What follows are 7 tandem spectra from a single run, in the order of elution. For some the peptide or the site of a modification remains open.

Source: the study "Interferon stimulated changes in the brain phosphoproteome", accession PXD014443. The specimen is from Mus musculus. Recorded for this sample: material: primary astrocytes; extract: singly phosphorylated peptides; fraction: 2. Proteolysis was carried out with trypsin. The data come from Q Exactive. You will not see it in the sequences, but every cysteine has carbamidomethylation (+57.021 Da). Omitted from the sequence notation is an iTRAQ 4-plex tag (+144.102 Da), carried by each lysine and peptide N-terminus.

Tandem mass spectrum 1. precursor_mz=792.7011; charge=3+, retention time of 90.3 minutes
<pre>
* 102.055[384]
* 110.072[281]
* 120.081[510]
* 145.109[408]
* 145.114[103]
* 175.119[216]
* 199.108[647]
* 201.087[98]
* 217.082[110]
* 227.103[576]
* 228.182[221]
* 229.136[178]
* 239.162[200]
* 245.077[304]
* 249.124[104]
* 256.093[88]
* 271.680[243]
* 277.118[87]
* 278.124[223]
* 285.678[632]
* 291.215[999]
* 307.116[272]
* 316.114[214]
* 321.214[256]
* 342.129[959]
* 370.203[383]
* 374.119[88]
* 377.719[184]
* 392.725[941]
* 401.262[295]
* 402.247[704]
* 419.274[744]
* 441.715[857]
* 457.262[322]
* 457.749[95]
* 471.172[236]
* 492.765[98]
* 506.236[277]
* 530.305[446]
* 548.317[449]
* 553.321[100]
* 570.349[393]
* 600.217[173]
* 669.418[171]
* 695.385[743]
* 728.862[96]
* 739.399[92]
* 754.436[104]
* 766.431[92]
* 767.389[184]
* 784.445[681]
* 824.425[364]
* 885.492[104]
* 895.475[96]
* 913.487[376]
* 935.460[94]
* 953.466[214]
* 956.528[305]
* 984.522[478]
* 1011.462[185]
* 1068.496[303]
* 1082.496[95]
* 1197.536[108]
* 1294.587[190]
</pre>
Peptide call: RSS[+79.9663]LVDEAPEDEEFEQK
Chance of being right: 0.65
Also possible: RS[+79.9663]SLVDEAPEDEEFEQK, probability 0.30
The peaks do not settle the modification site.
Annotated peaks (best match):
| m/z | ion |
|---|---|
| 102.06 | imm. E |
| 120.08 | imm. F |
| 145.11 | whole tag |
| 199.11 | internal PE-CO |
| 201.09 | internal EA |
| 217.08 | internal DE-CO |
| 227.10 | internal PE |
| 229.14 | b3-H3PO4++ |
| 245.08 | internal DE |
| 249.12 | internal EF-CO |
| 277.12 | internal EF |
| 278.12 | b3++ |
| 285.68 | b4-H3PO4++ |
| 291.22 | y1 |
| 316.11 | internal DEA |
| 342.13 | internal PED |
| 374.12 | internal EDE |
| 392.73 | b6-H3PO4++ |
| 401.26 | y2-H2O |
| 402.25 | y2-NH3 |
| 419.27 | y2 |
| 441.72 | b6++ |
| 457.26 | b3-H3PO4 |
| 471.17 | internal PEDE |
| 492.77 | b8-H3PO4++ |
| 506.24 | b7++ |
| 530.31 | y3-H2O |
| 548.32 | y3 |
| 570.35 | b4-H3PO4 |
| 600.22 | internal PEDEE |
| 669.42 | b5-H3PO4 |
| 695.39 | y4 |
| 739.40 | a5 |
| 767.39 | b5 |
| 784.45 | b6-H3PO4 |
| 824.43 | y5 |
| 913.49 | b7-H3PO4 |
| 935.46 | y6-H2O |
| 953.47 | y6 |
| 984.52 | b8-H3PO4 |
| 1011.46 | b7 |
| 1068.50 | y7 |
| 1082.50 | b8 |
| 1197.54 | y8 |
| 1294.59 | y9 |

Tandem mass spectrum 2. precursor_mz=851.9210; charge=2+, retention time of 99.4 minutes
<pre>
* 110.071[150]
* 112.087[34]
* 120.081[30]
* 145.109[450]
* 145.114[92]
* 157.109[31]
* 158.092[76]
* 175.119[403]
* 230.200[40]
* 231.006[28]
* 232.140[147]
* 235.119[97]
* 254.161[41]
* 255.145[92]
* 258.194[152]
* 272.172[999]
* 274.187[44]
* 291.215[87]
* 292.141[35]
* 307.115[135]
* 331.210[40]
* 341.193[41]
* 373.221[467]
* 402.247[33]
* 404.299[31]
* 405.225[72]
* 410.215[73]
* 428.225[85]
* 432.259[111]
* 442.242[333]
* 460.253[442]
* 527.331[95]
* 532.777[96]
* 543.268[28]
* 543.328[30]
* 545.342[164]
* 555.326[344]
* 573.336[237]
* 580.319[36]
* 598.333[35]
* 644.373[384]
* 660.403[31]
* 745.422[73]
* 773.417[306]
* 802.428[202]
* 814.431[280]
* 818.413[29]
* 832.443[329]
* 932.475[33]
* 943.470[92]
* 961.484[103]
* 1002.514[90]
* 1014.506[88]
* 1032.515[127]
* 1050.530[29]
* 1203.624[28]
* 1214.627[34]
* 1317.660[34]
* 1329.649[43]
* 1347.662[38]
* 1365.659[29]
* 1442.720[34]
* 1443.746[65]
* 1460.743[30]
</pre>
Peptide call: LDSLAEPHGLSS[+79.9663]PR
Chance of being right: 0.98
Annotated peaks:
| m/z | ion |
|---|---|
| 110.07 | imm. H |
| 112.09 | imm. R-NH3 |
| 145.11 | whole tag |
| 157.11 | y1-H2O |
| 158.09 | y1-NH3 |
| 175.12 | y1 |
| 230.20 | a1 |
| 235.12 | internal PH |
| 254.16 | y2-H2O |
| 255.15 | y2-NH3 |
| 258.19 | b1 |
| 272.17 | y2 |
| 292.14 | internal PHG |
| 341.19 | y3-H3PO4 |
| 373.22 | b2 |
| 405.23 | internal PHGL |
| 428.23 | y4-H3PO4 |
| 432.26 | a3 |
| 442.24 | b3-H2O |
| 460.25 | b3 |
| 532.78 | b9++ |
| 545.34 | a4 |
| 555.33 | b4-H2O |
| 573.34 | b4 |
| 580.32 | b10-H2O++ |
| 598.33 | y6-H3PO4 |
| 644.37 | b5 |
| 745.42 | a6 |
| 773.42 | b6 |
| 832.44 | y8-H3PO4 |
| 961.48 | y9-H3PO4 |
| 1032.52 | y10-H3PO4 |
| 1347.66 | y13-H3PO4 |

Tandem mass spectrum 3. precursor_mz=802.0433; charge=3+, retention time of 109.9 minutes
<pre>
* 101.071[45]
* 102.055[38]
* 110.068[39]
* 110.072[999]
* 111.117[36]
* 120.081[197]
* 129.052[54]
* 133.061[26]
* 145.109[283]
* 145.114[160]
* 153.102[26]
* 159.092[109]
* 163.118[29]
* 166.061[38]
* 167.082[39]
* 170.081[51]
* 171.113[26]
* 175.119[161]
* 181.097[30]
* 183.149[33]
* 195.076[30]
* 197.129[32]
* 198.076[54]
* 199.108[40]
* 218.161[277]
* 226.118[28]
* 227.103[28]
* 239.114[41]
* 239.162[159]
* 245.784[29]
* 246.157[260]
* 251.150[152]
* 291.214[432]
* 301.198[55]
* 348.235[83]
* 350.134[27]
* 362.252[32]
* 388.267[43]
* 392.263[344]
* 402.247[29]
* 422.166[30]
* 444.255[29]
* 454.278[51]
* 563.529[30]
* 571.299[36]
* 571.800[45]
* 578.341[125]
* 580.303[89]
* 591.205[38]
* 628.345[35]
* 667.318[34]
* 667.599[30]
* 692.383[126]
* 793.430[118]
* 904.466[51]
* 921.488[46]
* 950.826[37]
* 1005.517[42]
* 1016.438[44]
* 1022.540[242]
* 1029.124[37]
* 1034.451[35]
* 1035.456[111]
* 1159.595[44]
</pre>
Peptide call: TPTS[+79.9663]GDFSDLHTQTNWTK
Chance of being right: 0.50
Also possible: TPTSGDFS[+79.9663]DLHTQTNWTK, probability 0.45
The peaks do not settle the modification site.
Annotated peaks (best match):
| m/z | ion |
|---|---|
| 101.07 | imm. Q |
| 110.07 | imm. H |
| 120.08 | imm. F |
| 145.11 | whole tag |
| 159.09 | imm. W |
| 171.11 | internal PT-CO |
| 181.10 | internal PT-H2O |
| 199.11 | internal PT |
| 218.16 | a1 |
| 239.11 | internal HT |
| 246.16 | b1 |
| 251.15 | internal LH |
| 291.21 | y1 |
| 350.13 | internal DFS |
| 392.26 | y2 |
| 444.26 | b3 |
| 571.30 | y8-H2O++ |
| 571.80 | y8-H2O++ isotope |
| 578.34 | y3 |
| 580.30 | y8++ |
| 692.38 | y4 |
| 793.43 | y5 |
| 904.47 | y6-NH3 |
| 921.49 | y6 |
| 1005.52 | y7-NH3 |
| 1022.54 | y7 |
| 1034.45 | b9-H3PO4 |
| 1159.60 | y8 |

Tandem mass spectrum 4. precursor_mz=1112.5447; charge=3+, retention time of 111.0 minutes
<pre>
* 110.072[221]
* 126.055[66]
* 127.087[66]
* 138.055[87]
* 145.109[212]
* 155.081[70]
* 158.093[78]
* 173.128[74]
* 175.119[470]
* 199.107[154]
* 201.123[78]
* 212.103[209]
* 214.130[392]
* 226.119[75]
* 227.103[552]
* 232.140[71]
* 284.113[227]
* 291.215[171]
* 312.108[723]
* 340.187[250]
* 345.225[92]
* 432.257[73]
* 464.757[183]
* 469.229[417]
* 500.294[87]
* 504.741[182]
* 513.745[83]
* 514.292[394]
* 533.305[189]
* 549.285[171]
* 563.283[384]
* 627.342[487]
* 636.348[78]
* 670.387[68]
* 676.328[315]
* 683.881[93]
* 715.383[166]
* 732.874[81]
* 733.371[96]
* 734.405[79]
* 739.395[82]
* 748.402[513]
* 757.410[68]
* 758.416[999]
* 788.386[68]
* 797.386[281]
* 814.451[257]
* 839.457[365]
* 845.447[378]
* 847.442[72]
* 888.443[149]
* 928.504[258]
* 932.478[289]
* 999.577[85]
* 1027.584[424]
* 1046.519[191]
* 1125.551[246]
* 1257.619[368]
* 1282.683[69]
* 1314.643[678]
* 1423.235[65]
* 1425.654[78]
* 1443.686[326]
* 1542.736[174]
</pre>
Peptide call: S[+79.9663]PGSNSKVPEIEVTVEGPNNSSPQTSAVR
Chance of being right: 0.85
Also possible: something unlisted, probability 0.15
Annotated peaks:
| m/z | ion |
|---|---|
| 127.09 | internal PG-CO |
| 145.11 | whole tag |
| 155.08 | internal PG |
| 158.09 | y1-NH3 |
| 173.13 | internal VT-CO |
| 175.12 | y1 |
| 199.11 | internal PE-CO |
| 201.12 | internal VT |
| 212.10 | internal PN |
| 226.12 | internal PQ |
| 227.10 | internal PE |
| 284.11 | a1 |
| 312.11 | b1 |
| 340.19 | internal PEI |
| 345.23 | y3 |
| 432.26 | y4 |
| 464.76 | b7-H3PO4++ |
| 469.23 | internal PEIE |
| 504.74 | b7-H2O++ |
| 513.75 | b7++ |
| 514.29 | b8-H3PO4++ |
| 533.31 | y5 |
| 563.28 | b8++ |
| 627.34 | b10-H3PO4++ |
| 676.33 | b10++ |
| 683.88 | b11-H3PO4++ |
| 715.38 | internal PGSNSK |
| 732.87 | b11++ |
| 733.37 | b11++ isotope |
| 748.40 | b12-H3PO4++ |
| 758.42 | y7 |
| 788.39 | b12-H2O++ |
| 797.39 | b12++ |
| 845.45 | y8 |
| 888.44 | b14-H2O++ |
| 928.50 | b7-H3PO4 |
| 932.48 | y9 |
| 1027.58 | b8-H3PO4 |
| 1046.52 | y10 |
| 1125.55 | b8 |
| 1257.62 | y12 |
| 1282.68 | y23-H2O++ |
| 1314.64 | y13 |
| 1425.65 | y14-H2O |
| 1443.69 | y14 |
| 1542.74 | y15 |

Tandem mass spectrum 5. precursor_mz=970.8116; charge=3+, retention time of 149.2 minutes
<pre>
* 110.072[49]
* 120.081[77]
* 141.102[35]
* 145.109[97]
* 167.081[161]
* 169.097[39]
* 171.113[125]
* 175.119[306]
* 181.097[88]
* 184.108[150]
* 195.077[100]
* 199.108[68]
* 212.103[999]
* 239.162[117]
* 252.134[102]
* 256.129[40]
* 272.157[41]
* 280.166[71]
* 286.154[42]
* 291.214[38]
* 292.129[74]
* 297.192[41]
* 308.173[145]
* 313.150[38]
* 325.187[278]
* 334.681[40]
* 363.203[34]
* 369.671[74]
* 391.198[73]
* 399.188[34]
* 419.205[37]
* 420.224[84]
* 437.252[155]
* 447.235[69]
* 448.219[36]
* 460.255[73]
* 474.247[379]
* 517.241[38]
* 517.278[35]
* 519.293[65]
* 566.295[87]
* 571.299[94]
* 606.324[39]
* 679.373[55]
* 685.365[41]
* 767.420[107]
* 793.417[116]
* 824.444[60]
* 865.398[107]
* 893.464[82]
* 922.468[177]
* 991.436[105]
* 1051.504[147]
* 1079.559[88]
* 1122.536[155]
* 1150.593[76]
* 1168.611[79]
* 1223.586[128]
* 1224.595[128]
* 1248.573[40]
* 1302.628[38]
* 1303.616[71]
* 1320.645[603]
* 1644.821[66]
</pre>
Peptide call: YPS[+79.9663]PPVGSVSAPNLPTAEENLEYVR
Chance of being right: 0.99
Annotated peaks:
| m/z | ion |
|---|---|
| 141.10 | internal AP-CO |
| 145.11 | whole tag |
| 169.10 | internal AP |
| 171.11 | internal PT-CO |
| 175.12 | y1 |
| 181.10 | internal PT-H2O |
| 184.11 | internal PN-CO |
| 199.11 | internal PT |
| 212.10 | internal PN |
| 256.13 | internal SAP |
| 308.17 | b1 |
| 325.19 | internal PNL |
| 399.19 | internal PTAE |
| 420.22 | y3-NH3 |
| 437.25 | y3 |
| 474.25 | b3-H3PO4 |
| 566.30 | y4 |
| 571.30 | b4-H3PO4 |
| 679.37 | y5 |
| 767.42 | b6-H3PO4 |
| 793.42 | y6 |
| 824.44 | b7-H3PO4 |
| 865.40 | b6 |
| 922.47 | y7 |
| 991.44 | b8-H2O |
| 1051.50 | y8 |
| 1122.54 | y9 |
| 1168.61 | b11-H3PO4 |
| 1223.59 | y10 |
| 1224.60 | y10 isotope |
| 1248.57 | b11-H2O |
| 1302.63 | y11-H2O |
| 1303.62 | y11-NH3 |
| 1320.65 | y11 |
| 1644.82 | y14 |

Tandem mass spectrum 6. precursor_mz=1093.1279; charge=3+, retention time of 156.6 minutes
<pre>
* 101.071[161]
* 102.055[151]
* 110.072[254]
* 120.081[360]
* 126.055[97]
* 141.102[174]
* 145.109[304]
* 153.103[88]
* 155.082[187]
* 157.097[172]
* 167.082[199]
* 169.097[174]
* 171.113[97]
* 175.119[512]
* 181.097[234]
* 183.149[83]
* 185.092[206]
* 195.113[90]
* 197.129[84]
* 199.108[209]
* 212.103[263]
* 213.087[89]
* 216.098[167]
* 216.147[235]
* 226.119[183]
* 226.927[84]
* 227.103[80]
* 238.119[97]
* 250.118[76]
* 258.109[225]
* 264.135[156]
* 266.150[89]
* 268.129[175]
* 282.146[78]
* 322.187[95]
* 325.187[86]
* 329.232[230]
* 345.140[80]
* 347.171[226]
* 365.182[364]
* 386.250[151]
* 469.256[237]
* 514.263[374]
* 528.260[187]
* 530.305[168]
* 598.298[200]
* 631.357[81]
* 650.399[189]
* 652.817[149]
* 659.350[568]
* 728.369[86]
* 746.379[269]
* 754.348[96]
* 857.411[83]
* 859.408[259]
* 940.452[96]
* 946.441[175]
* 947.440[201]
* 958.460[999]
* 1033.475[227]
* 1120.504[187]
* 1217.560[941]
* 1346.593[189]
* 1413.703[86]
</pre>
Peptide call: AIGSGESET[+79.9663]PPST[+79.9663]PTSQEPSSSGGFEFFR
Chance of being right: 0.45
Also possible: AIGSGESET[+79.9663]PPSTPTS[+79.9663]QEPSSSGGFEFFR, probability 0.20; AIGSGESET[+79.9663]PPS[+79.9663]TPTSQEPSSSGGFEFFR, probability 0.15; AIGSGESET[+79.9663]PPSTPT[+79.9663]SQEPSSSGGFEFFR, probability 0.15
The peaks do not settle the modification site.
Annotated peaks (best match):
| m/z | ion |
|---|---|
| 101.07 | imm. Q |
| 102.06 | imm. E |
| 120.08 | imm. F |
| 145.11 | whole tag |
| 157.10 | internal PS-CO |
| 167.08 | internal PS-H2O |
| 171.11 | internal IG |
| 175.12 | y1 |
| 181.10 | internal PT-H2O |
| 185.09 | internal PS |
| 195.11 | internal PP |
| 199.11 | internal PT |
| 216.10 | internal SQ |
| 216.15 | b1 |
| 227.10 | internal EP |
| 258.11 | internal QE |
| 264.14 | internal PPS-H2O |
| 282.15 | internal PPS |
| 322.19 | y2 |
| 329.23 | b2 |
| 345.14 | internal SQE |
| 386.25 | b3 |
| 469.26 | y3 |
| 530.31 | b5 |
| 598.30 | y4 |
| 631.36 | a6 |
| 659.35 | b6 |
| 728.37 | b7-H2O |
| 746.38 | b7 |
| 857.41 | b8-H2O |
| 859.41 | y7 |
| 946.44 | y8 |
| 947.44 | y8 isotope |
| 958.46 | b9-H3PO4 |
| 1033.48 | y9 |
| 1120.50 | y10 |
| 1217.56 | y11 |
| 1346.59 | y12 |

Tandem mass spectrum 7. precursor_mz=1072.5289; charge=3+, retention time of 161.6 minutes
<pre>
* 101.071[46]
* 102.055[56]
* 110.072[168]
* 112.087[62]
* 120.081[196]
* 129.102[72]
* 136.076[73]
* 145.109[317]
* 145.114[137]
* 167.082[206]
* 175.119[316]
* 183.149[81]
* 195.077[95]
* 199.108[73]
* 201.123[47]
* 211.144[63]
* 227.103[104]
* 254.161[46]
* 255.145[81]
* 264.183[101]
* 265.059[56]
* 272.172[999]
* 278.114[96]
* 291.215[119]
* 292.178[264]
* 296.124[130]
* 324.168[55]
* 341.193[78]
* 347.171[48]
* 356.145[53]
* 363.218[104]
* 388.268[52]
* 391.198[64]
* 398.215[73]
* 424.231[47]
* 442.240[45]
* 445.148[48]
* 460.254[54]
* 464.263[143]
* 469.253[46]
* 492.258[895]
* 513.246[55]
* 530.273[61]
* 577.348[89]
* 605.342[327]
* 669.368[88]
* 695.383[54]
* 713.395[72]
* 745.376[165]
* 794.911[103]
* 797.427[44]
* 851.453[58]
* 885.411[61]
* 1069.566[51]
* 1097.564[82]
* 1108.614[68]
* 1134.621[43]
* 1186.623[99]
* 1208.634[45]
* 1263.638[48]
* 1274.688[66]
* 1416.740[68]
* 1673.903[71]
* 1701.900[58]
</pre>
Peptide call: FAELPEFRPEEVLPS[+79.9663]PTLQSLATS[+79.9663]PR
Chance of being right: 0.65
Also possible: FAELPEFRPEEVLPSPT[+79.9663]LQSLATS[+79.9663]PR, probability 0.25
The peaks do not settle the modification site.
Annotated peaks (best match):
| m/z | ion |
|---|---|
| 101.07 | imm. Q |
| 102.06 | imm. E |
| 112.09 | imm. R-NH3 |
| 120.08 | imm. F |
| 145.11 | whole tag |
| 175.12 | y1 |
| 183.15 | internal LP-CO |
| 199.11 | internal PT |
| 201.12 | internal SL |
| 211.14 | internal LP |
| 227.10 | internal PE |
| 254.16 | y2-H2O |
| 255.15 | y2-NH3 |
| 264.18 | a1 |
| 265.06 | internal PS[+79.9663] |
| 272.17 | y2 |
| 292.18 | b1 |
| 341.19 | y3-H3PO4 |
| 356.15 | internal PEE |
| 363.22 | b2 |
| 442.24 | y4-H3PO4 |
| 464.26 | a3 |
| 492.26 | b3 |
| 530.27 | internal PEFR |
| 577.35 | a4 |
| 605.34 | b4 |
| 713.40 | y7-H3PO4 |
| 745.38 | b11++ |
| 794.91 | b12++ |
| 851.45 | b13++ |
| 1673.90 | a13 |
| 1701.90 | b13 |